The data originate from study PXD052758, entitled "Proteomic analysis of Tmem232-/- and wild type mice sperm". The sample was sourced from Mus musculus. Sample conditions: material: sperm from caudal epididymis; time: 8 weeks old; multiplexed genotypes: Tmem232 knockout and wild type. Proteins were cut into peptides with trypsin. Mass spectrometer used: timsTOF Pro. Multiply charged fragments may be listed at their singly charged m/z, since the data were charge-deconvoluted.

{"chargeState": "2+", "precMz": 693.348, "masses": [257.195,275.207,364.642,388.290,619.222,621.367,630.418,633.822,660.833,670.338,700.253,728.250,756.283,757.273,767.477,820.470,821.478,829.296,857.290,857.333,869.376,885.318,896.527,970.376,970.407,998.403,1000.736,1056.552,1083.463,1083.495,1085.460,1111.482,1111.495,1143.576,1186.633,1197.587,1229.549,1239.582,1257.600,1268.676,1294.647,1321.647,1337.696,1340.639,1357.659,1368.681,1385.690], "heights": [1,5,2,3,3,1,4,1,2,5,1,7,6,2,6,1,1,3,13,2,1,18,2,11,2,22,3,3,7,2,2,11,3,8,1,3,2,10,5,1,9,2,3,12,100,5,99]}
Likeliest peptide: M[Oxidation]LS[Dehydrated]C[Carbamidomethyl]EHELLKK 0.55
Ions assigned: 275.207 (y2) | 388.290 (y3) | 630.418 (y5) | 767.477 (y6) | 896.527 (y7) | 1056.552 (y8) | 619.222 (b5) | 756.283 (b6) | 885.318 (b7) | 998.403 (b8) | 1111.495 (b9) | 1239.582 (b10) | 257.195 (y2-H2O) | 857.333 (a7) | 970.407 (a8) | 1083.495 (a9) | 1385.690 (p)